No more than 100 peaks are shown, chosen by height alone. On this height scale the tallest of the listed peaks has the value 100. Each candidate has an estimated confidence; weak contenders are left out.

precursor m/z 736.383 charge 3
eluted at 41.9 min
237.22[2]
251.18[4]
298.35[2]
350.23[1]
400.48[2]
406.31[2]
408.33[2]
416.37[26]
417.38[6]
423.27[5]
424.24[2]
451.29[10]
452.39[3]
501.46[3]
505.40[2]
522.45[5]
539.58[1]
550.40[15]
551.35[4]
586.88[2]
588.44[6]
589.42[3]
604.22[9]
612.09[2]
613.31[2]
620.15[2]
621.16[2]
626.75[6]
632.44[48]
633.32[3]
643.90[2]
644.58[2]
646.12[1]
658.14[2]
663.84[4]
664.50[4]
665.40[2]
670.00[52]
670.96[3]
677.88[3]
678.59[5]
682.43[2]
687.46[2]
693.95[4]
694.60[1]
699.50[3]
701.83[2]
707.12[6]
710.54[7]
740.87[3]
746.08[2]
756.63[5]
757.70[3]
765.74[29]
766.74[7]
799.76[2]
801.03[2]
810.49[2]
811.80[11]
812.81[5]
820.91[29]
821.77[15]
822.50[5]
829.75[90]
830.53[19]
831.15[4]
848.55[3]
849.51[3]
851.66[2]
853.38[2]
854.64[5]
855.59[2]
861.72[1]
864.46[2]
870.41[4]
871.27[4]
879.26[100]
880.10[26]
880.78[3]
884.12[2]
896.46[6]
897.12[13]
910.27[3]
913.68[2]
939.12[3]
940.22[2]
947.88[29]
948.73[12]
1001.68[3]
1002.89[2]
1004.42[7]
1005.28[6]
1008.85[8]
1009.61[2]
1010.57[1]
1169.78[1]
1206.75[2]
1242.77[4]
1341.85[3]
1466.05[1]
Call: AEIHVQGSVREFHEGDKIR (confidence 99%)
PTMs: none | Chemical formula: C95H151N31O30 | Bonds covered: 11 of 18 | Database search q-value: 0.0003 | Precursor neutral mass: 2206.127 Da | Stretches of unproven order: A1-E2, G7-S8, R10-E11, H13-E14, G15-D16, K17-R19
Assignments:
y3	416.37
y3 13C	417.38
b4	451.29
b4 13C	452.39
y8^2+	501.46
b5	550.40
b5 13C	551.35
y5	588.44
y5 13C	589.42
b11^2+	604.22
y16^3+	632.44
y10^2+	643.90
y17^3+	670.00
y6-18	699.50
y13^2+	765.74
y14-18^2+ or y14-17^2+	820.91
b8	822.50
y14^2+	829.75
y7	854.64
y7 13C	855.59
y15^2+	879.26
b16^2+	896.46
y16^2+	947.88
y8	1001.68

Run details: Species: Haloferax volcanii. Conditions of this sample: material: cytoplasmic extract, nickel affinity eluate; extract: His6-tag co-affinity isolation, tryptic digest. The digesting enzyme was trypsin. The fragmentation method was CID, and the measurements were made on LTQ Orbitrap Velos. The fragment scans are low resolution (about ±0.5 m/z).